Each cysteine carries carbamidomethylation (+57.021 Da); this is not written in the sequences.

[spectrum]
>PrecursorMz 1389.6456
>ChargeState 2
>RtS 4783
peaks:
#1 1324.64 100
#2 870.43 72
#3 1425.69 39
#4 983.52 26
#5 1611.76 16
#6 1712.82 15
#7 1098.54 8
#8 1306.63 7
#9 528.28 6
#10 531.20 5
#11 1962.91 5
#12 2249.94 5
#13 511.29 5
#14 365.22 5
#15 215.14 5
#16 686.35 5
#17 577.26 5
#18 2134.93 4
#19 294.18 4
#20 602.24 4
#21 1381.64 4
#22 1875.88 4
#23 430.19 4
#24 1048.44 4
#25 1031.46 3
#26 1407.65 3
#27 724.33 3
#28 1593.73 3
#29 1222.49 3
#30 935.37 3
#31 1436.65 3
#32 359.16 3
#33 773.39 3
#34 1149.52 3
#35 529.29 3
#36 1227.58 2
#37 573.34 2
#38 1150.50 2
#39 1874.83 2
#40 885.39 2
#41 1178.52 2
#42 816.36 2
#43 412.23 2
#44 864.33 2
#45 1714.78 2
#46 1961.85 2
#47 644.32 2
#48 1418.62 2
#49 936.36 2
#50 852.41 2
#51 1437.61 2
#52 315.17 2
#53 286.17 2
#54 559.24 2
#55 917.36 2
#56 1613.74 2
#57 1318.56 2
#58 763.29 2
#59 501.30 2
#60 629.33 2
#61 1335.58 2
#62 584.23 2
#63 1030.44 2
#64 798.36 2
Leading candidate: TIASGVDGDSYTWTPEDLPSGTYAFK
Confidence: 0.99
Also possible: n/a
Calculated mass: 2777.2708 Da
Error: +2.1 ppm
Matched intensity: 82%
Protein match: Extracellular matrix protein (SMACR_00234, A0A8S9A129)
Protein positions: 63-88
Protein's organism: Sordaria macrospora
Residues whose order the peaks leave open: T1-I2, S4-V6, G8-D9, F25-K26
What each peak is: 1324.64 -> y12, 870.43 -> y8, 1425.69 -> y13, 983.52 -> y9, 1611.76 -> y14, 1712.82 -> y15, 1098.54 -> y10, 1306.63 -> y12-H2O, 528.28 -> y4, 1962.91 -> y17, 511.29 -> b6-H2O, 365.22 -> y3, 215.14 -> b2, 686.35 -> y6, 577.26 -> int(PSGTYA), 2134.93 -> y19, 294.18 -> y2, 1875.88 -> y16, 1048.44 -> b11-H2O, 1436.65 -> b14-H2O, 359.16 -> int(SGVD), 773.39 -> y7, 1149.52 -> b12-H2O, 529.29 -> b6, 1227.58 -> y11, 885.39 -> b10-H2O, 644.32 -> b7, 852.41 -> y8-H2O, 315.17 -> int(ASGV), 286.17 -> b3, 501.30 -> a6, 629.33 -> y5, 1335.58 -> b13-H2O, 798.36 -> b9-H2O

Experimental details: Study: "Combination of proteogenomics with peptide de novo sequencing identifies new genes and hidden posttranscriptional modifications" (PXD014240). Source species: Sordaria macrospora. Sample conditions: strain: R19027 (wild type); genotype: wild type; genome: PRJNA391581; material: mycelium; time: 7 days; medium: BMM liquid medium; method: trypsin digestion, pH 8. The peptides come from proteins digested with trypsin.